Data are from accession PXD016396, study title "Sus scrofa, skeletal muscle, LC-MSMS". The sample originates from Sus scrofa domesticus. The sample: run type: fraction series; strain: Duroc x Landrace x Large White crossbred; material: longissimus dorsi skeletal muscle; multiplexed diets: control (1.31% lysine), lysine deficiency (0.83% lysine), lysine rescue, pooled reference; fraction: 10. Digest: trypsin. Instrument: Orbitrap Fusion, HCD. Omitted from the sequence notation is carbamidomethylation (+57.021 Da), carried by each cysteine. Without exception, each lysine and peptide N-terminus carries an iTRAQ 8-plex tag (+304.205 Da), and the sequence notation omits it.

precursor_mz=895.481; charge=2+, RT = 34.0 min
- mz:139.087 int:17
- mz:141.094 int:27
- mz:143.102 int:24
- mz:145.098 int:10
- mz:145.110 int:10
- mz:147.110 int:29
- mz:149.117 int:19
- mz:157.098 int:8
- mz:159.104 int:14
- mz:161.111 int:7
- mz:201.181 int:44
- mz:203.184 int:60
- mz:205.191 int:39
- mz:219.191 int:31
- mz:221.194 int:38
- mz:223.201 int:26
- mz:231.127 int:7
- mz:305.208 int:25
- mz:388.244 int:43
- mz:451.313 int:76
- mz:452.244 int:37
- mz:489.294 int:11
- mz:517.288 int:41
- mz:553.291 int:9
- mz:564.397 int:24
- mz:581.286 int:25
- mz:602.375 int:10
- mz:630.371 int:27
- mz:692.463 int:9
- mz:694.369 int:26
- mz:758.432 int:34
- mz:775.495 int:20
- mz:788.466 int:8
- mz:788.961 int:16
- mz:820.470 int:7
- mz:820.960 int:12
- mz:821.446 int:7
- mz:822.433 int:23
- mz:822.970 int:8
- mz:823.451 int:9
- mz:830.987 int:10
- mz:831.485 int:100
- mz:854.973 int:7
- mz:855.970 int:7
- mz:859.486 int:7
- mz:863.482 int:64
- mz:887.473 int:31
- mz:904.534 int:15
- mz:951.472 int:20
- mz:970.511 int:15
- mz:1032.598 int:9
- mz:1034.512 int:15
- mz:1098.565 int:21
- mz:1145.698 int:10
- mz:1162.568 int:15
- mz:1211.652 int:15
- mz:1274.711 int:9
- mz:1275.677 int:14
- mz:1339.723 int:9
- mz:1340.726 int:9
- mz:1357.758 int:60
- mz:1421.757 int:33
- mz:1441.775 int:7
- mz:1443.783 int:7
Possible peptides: {"M[+15.9949]EIQEM[+15.9949]QLK": 0.50, "M[+15.9949]ELQEM[+15.9949]QLK": 0.50}
Leucine and isoleucine cannot be told apart here.
Measured neutral mass: 1788.947 Da
Fragment annotation for the leading candidate:
- y1, 451.313
- y2, 564.397
- y3, 692.463
- b1, 452.244
- b2, 581.286
- b3, 694.369
- b4, 822.433
- b5, 951.472
- y4-CH4SO, 775.495
- y5-CH4SO, 904.534
- y6-CH4SO, 1032.598
- y8-CH4SO, 1274.711
- b2-CH4SO, 517.288
- b3-CH4SO, 630.371
- b4-CH4SO, 758.432
- b5-CH4SO, 887.473
- b6-CH4SO, 1034.512
- b7-CH4SO, 1162.568
- a2, 553.291
- precursor-CH4SO 2+, 863.482
- whole tag, 305.208